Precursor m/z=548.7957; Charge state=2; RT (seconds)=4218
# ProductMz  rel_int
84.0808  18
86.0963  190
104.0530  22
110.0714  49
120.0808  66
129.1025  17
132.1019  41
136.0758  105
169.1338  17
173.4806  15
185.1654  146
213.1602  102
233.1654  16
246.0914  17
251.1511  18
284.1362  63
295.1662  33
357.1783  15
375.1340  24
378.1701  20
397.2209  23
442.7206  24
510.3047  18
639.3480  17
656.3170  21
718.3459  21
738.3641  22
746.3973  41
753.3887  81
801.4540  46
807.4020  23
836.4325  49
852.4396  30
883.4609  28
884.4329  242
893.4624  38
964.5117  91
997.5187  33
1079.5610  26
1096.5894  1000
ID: VLMNEILHGA (confident, 99%)
Modifications: none; Chemical formula: C48H81N13O14S; Calculated monoisotopic mass: 1095.5747 Da; Mass error: +2.0 ppm; Explained intensity: 71%; Bonds covered: 7 of 9; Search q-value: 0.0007; Species: Homo sapiens; Neutral mass: 1095.577 Da
Peak assignments: y3 = 284.1362 | y4 = 397.2209 | y5 = 510.3047 | y6 = 639.3480 | y7 = 753.3887 | y8 = 884.4329 | y8++ = 442.7206 | y9 = 997.5187 | b2 = 213.1602 | a2 = 185.1654 | precursor = 1096.5894 | internal NEI = 357.1783 | internal MNE = 375.1340 | immonium L/I = 86.0963 | immonium M = 104.0530 | immonium H = 110.0714

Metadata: The sample derives from Homo sapiens. Sample conditions: run type: fraction series; strain: SK-N-MC expressing HLA-A*02:01; material: cells; health: Ewing sarcoma; treatment: untreated; extract: HLA class I peptides (bb7.2 immunoprecipitation); fraction: 6. Peptides analyzed as is, no protease digest. Spectra were acquired on Orbitrap Fusion.